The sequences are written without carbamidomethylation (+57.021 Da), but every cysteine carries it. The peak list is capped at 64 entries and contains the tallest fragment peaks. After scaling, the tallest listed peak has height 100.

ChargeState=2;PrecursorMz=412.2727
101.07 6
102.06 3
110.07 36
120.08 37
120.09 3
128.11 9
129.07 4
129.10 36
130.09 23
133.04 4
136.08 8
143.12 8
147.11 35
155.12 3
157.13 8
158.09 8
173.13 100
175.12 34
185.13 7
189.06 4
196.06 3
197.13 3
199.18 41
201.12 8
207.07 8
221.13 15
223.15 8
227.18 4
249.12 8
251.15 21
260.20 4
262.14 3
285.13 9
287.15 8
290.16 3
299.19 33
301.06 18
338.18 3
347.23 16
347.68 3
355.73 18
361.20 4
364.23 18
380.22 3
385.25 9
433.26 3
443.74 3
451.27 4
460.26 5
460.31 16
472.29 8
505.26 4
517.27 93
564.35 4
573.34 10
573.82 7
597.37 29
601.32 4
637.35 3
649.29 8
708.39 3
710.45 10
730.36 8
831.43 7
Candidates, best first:
1) LLHLSLK 0.95
2) LIHLSLK 0.05
The I/L forms fit the peaks equally well.
Theoretical neutral mass: 822.5327 Da | Precursor mass error: -2.3 ppm | Bond coverage: 6 of 6
Matched peaks (best match):
ion	m/z
immonium H	110.07
y1-H2O	129.10
y1-NH3	130.09
y1	147.11
a2	199.18
b2	227.18
y2	260.20
y5++	299.19
internal HLS	338.18
y3	347.23
y6++	355.73
b3	364.23
internal LHLS	451.27
y4	460.31
b5	564.35
y5	597.37
y6	710.45

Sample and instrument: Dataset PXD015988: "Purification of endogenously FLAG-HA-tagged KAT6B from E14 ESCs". Source species: Mus musculus. Sample details: strain: E14 embryonic stem cells; material: nuclear extract; genotype: endogenous N-terminal FLAG-HA-tagged Kat6b; treatment: FLAG affinity purification, bait KAT6B; extract: anti-FLAG pull-down eluate, in-gel trypsin digest. Proteolysis was carried out with trypsin. Peptides were fragmented with HCD and the spectra were recorded on Orbitrap Fusion Lumos.